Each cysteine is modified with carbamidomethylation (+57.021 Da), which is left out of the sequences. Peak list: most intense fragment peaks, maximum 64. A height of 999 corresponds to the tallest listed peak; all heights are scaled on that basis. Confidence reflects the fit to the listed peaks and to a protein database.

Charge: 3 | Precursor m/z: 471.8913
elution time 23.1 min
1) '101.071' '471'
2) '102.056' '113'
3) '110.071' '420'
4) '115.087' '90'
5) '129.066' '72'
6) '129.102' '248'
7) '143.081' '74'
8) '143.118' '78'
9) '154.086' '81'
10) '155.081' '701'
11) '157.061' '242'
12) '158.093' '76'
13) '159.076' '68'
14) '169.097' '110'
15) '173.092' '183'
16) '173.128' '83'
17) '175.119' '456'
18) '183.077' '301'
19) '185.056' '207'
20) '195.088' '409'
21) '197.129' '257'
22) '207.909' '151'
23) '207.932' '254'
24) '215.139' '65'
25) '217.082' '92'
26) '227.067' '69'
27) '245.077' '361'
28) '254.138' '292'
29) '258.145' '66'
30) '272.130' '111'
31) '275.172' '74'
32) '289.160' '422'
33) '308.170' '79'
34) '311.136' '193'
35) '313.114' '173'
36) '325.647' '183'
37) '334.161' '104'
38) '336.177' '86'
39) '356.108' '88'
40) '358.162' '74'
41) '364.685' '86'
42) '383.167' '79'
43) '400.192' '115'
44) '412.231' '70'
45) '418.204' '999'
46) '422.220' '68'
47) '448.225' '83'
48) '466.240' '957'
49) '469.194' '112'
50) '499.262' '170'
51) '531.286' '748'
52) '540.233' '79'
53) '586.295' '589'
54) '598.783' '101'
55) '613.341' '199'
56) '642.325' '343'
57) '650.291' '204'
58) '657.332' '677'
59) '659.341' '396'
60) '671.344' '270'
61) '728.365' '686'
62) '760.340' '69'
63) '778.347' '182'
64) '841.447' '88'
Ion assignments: 275.172 y_2+ +QK, 412.231 y_3+ +H, 499.262 y_4+ +S, 586.295 y_5+ +S, 657.332 y_6+ +A, 728.365 y_7+ +A, 364.685 y_7++, 841.447 y_8+ +L, 129.102 y_1-H2O+, 258.145 y_2-NH3+, 598.783 y_11-NH3++, 183.077 b_2-H2O+, 311.136 b_3-H2O+, 102.056 a_1+, 173.092 a_2+, 358.162 DEL internal, 383.167 ASSH internal, 101.071 Q immonium, 110.071 H immonium
Candidate sequences:
1. EAQDELAASSHQK (confidence 99%)
Elemental formula: C57H92N18O24; Calculated monoisotopic mass: 1412.6532 Da; Mass error: -0.8 ppm; Share of listed intensity explained: 31%; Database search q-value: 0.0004; Source protein: Acetyl-CoA acetyltransferase (RAM_47360, A0A9R0P7T6); Location: 197-209; Protein's organism: Amycolatopsis mediterranei; Observed mass: 1412.652 Da

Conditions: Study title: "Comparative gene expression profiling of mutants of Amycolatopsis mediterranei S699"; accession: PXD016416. Derived from Amycolatopsis mediterranei S699. Experimental condition: material: cells. Digestion enzyme: trypsin. Run on Q Exactive.